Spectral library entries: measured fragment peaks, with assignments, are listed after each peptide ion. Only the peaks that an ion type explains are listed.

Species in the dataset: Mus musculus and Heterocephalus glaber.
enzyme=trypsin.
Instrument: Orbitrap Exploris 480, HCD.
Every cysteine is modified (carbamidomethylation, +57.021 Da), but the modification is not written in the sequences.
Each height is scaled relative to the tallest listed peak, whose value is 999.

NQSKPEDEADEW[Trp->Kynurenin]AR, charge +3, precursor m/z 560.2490
243.108 -> I=300 = b2
246.157 -> I=228 = y2
436.230 -> I=398 = y3
565.275 -> I=709 = y4
611.262 -> I=438 = y10++
680.301 -> I=999 = y5
751.337 -> I=538 = y6
880.395 -> I=251 = y7
1221.495 -> I=649 = y10
Probability correct: 90%